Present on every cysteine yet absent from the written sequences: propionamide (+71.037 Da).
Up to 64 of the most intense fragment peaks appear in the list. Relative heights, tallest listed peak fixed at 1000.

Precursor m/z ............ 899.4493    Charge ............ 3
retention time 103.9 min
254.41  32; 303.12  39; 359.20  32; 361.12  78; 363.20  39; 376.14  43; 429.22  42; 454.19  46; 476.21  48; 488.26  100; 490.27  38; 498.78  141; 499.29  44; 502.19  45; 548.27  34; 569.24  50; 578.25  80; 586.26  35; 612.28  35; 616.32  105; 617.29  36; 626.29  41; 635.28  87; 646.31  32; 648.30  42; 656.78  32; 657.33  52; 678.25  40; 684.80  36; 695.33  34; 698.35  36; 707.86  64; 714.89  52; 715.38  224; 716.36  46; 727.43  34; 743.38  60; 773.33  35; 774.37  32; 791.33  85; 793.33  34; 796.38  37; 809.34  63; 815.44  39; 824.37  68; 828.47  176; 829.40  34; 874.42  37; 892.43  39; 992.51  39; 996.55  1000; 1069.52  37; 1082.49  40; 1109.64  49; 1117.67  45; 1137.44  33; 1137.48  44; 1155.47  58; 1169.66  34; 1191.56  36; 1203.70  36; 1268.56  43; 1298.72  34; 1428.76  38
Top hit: DACFTSLMNTLMTSLPALVQQQGR - 90%
Formula: C114H190N32O37S3 | Backbone bonds with an ion: 10 of 23 | Species: Homo sapiens | Observed mass: 2695.326 Da
What each peak is:
y9 996.55
y6 715.38
y7 828.47
y9 2+ 498.78
y5 616.32
y4 488.26
b7-H2O 791.33
b3 361.12
b7 809.34
b10 1155.47
y13 2+ 714.89
y10 1109.64
b10-H2O 1137.48
b11 1268.56
b6-H2O 678.25
y18-NH3 2+ 992.51
y9-NH3 2+ 490.27
y13 1428.76
y6-NH3 698.35

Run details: The sample comes from Homo sapiens. Pathological Tau was isolated from post-mortem brains of people with different tauopathies (Alzheimer disease, familial AD, chronic traumatic encephalopathy, corticobasal degeneration, Pick's disease, progressive supranuclear palsy, dementia with Lewy bodies) and healthy controls to map disease-specific post-translational modifications. This subset holds data-dependent acquisition runs of sarkosyl-insoluble Tau fractions from Alzheimer disease and chronic traumatic encephalopathy cases. Recorded for this sample: material: cerebral cortex; clinical group: chronic traumatic encephalopathy; extract: sarkosyl-insoluble fraction. The proteins had been digested by trypsin. Acquired on timsTOF Pro.